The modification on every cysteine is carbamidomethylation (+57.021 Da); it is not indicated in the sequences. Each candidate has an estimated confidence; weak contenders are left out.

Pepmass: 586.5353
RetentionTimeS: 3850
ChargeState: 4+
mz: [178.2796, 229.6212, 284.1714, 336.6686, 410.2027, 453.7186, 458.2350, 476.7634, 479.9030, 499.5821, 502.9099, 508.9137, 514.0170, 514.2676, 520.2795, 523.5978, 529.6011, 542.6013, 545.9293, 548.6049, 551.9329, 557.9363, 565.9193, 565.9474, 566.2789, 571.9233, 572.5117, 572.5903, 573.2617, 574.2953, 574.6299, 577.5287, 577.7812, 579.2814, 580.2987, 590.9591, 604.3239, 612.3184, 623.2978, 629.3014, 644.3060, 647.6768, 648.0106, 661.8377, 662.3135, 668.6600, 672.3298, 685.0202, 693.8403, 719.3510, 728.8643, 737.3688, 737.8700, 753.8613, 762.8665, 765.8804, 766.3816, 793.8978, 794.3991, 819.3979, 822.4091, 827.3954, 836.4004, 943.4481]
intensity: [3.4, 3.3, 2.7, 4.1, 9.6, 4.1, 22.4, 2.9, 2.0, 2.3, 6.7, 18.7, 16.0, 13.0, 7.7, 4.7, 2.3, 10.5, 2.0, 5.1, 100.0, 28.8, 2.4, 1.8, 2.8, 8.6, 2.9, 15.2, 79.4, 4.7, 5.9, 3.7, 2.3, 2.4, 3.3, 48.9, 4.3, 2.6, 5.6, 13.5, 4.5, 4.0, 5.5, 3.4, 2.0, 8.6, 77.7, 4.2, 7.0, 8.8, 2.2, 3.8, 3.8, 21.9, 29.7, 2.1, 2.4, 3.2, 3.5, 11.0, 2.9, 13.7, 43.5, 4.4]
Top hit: RKPSVPDTASPADDSFVDPGER, probable, 90%
Mods: none
Mass error: -0.8 ppm
Intensity explained: 61%
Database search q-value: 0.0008
Taxon: Mus musculus
Neutral mass: 2342.112 Da
Assigned peaks: 458.2350 [y4], 229.6212 [y4 2+], 573.2617 [y5], 672.3298 [y6], 336.6686 [y6 2+], 819.3979 [y7], 410.2027 [y7 2+], 453.7186 [y8 2+], 476.7634 [b9 2+], 520.2795 [b10 2+], 604.3239 [b12 2+], 661.8377 [b13 2+], 719.3510 [b14 2+], 479.9030 [b14 3+], 762.8665 [b15 2+], 508.9137 [b15 3+], 836.4004 [b16 2+], 557.9363 [b16 3+], 590.9591 [b17 3+], 943.4481 [b18 2+], 629.3014 [b18 3+], 753.8613 [b15-H2O 2+], 827.3954 [b16-H2O 2+]

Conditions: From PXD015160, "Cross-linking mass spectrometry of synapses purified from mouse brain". Origin (species): Mus musculus. Sample details: material: hippocampal synaptosomes; treatment: DSSO cross-linking. The protease here was trypsin. Spectra were recorded on LTQ Orbitrap using CID fragmentation.